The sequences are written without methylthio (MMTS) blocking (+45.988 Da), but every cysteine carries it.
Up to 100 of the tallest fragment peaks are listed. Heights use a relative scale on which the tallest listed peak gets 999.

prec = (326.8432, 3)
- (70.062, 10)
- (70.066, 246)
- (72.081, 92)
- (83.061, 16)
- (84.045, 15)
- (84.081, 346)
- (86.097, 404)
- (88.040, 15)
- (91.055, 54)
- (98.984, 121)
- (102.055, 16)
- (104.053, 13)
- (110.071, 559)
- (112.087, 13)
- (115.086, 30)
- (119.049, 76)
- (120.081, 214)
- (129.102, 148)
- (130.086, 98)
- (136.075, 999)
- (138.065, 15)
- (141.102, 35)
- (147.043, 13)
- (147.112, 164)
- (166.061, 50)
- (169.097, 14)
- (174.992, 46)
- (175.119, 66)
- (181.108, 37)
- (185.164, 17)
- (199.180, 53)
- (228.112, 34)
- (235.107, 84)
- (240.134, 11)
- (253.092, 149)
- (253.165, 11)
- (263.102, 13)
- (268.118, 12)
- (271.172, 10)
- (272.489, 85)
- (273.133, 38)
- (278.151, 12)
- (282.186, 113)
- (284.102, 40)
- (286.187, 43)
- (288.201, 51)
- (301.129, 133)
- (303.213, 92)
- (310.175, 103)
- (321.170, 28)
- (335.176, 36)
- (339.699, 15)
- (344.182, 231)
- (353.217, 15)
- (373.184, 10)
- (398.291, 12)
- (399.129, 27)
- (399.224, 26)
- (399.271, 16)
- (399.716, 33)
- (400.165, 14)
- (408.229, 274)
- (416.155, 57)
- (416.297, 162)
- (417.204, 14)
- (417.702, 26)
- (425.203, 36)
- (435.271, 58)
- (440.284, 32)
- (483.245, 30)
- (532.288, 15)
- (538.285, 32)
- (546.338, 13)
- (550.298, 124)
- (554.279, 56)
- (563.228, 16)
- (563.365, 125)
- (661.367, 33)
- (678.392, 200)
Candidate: YHDFLRK, 0.99
Elemental formula: C46H67N13O11; Mass error: -0.5 ppm; Share of listed intensity explained: 69%; Cleavages seen: 6 of 6
Peak identities: {"136.075": "immonium Y", "110.071": "immonium H", "86.097": "immonium L/I", "84.081": "immonium K-NH3", "408.229": "y6++", "120.081": "immonium F", "678.392": "y5", "147.112": "y1", "416.297": "y3", "253.092": "int HD", "129.102": "y1-H2O", "301.129": "b2", "563.365": "y4", "282.186": "y4++", "130.086": "y1-NH3", "303.213": "y2", "272.489": "y6+++", "235.107": "int DF-CO", "416.155": "b3", "286.187": "y2-NH3", "273.133": "a2", "661.367": "y5-NH3", "399.716": "y6-NH3++", "321.170": "parent-NH3+++", "399.224": "y6-H2O++", "399.271": "y3-NH3", "563.228": "b4", "88.040": "immonium D", "532.288": "int DFLR", "339.699": "y5++", "112.087": "immonium R-NH3", "546.338": "y4-NH3", "263.102": "int DF"}

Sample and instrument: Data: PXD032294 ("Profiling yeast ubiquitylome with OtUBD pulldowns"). Origin (species): Saccharomyces cerevisiae. Recorded for this sample: material: whole cell lysate, affinity pulldown eluate; medium: YPD; time: mid-exponential phase. Peptides were generated by digestion with trypsin. Instrument = Q Exactive.